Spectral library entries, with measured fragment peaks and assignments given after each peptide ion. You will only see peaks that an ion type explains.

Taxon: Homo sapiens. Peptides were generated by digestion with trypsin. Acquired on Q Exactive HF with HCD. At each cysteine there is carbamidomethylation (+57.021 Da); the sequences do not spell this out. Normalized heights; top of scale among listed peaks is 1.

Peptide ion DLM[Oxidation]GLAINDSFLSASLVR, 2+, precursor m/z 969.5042
(1392.746 1.00) "y13"
(1208.627 0.92) "y11"
(1321.711 0.69) "y12"
(433.175 0.42) "b4"
(979.558 0.33) "y9"
(1562.851 0.29) "y15"
(617.296 0.28) "b6"
(518.264 0.28) "a5"
(632.371 0.23) "y6"
(318.148 0.21) "int. LM[Oxidation]G"
(1094.581 0.20) "y10"
(546.259 0.19) "b5"
(553.298 0.18) "b6-CH4SO"
(376.154 0.17) "b3"
(175.119 0.17) "y1"
(205.064 0.16) "int. M[Oxidation]G"
(745.456 0.12) "y7"
(389.185 0.11) "int. M[Oxidation]GLA"
(474.303 0.11) "y4"
(545.340 0.11) "y5"
(274.187 0.10) "y2"
(201.123 0.10) "a2"
(482.260 0.10) "b5-CH4SO"
(892.521 0.09) "y8"
(1505.822 0.09) "y14"
(229.118 0.09) "b2"
(387.270 0.08) "y3"
(1191.596 0.08) "y11-NH3"
(120.081 0.07) "immonium F"
(261.127 0.07) "int. LM[Oxidation]"
(599.286 0.07) "b6-H2O"
(1375.728 0.06) "y13-NH3"
(369.177 0.06) "b4-CH4SO"
(589.302 0.05) "a6"
(730.377 0.05) "b7"
(358.143 0.05) "b3-H2O"
(242.150 0.04) "int. GLA"
(312.156 0.04) "b3-CH4SO"
Confidence: confident

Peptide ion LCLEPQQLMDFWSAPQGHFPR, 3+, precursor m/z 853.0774
(274.122 1.00) "b2"
(838.431 0.85) "y7"
(996.501 0.48) "y9"
(1021.489 0.33) "y17^2+"
(354.177 0.32) "int. PQQ"
(909.470 0.29) "y8"
(387.206 0.28) "b3"
(246.127 0.26) "a2"
(226.118 0.24) "int. PQ"
(1182.580 0.24) "y10"
(403.165 0.22) "int. CLE"
(272.172 0.22) "y2"
(159.092 0.18) "immonium W"
(713.329 0.18) "int. PQQLMD"
(1444.671 0.18) "y12"
(1329.646 0.18) "y11"
(467.261 0.16) "int. PQQL"
(419.240 0.16) "y3"
(1575.709 0.16) "y13"
(120.081 0.15) "immonium F"
(516.248 0.14) "b4"
(419.719 0.14) "y7^2+"
(613.318 0.12) "y5"
(243.134 0.09) "int. LE"
(1688.792 0.08) "y14"
(175.119 0.06) "y1"
(1816.853 0.06) "b15"
(1142.546 0.06) "y19^2+"
(133.043 0.06) "immonium C(cam)"
(598.302 0.05) "int. PQQLM"
(488.255 0.05) "a4"
Confidence: confident

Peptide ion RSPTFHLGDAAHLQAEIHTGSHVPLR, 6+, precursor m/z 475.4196
(385.256 1.00) "y3"
(175.119 0.43) "y1"
(589.308 0.35) "b5"
(120.081 0.26) "immonium F"
(363.687 0.21) "b6^2+"
(577.292 0.17) "b11^2+"
(193.132 0.17) "y3^2+"
(645.820 0.13) "b12^2+"
(288.203 0.12) "y2"
(541.773 0.12) "b10^2+"
(506.254 0.11) "b9^2+"
(561.315 0.11) "a5"
(484.323 0.10) "y4"
(726.367 0.09) "b6"
(577.957 0.08) "b16^3+"
(368.229 0.08) "y3-NH3"
(442.241 0.07) "b4"
(420.230 0.07) "b7^2+"
Confidence: confident

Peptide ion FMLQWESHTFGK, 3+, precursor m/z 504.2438
(120.081 1.00) "immonium F"
(251.121 0.72) "a2"
(991.462 0.39) "y8"
(551.754 0.24) "y9-NH3^2+"
(676.341 0.20) "y6"
(551.259 0.19) "y9-H2O^2+"
(805.383 0.19) "y7"
(279.116 0.18) "b2"
(129.102 0.16) "y1-H2O"
(204.134 0.14) "y2"
(159.092 0.14) "immonium W"
(452.250 0.13) "y4"
(147.113 0.12) "y1"
(130.086 0.12) "y1-NH3"
(351.203 0.11) "y3"
(589.309 0.08) "y5"
(487.722 0.07) "y8-NH3^2+"
(973.455 0.07) "y8-H2O"
(1102.494 0.06) "y9-NH3"
(496.236 0.06) "y8^2+"
(616.805 0.05) "y10^2+"
Confidence: confident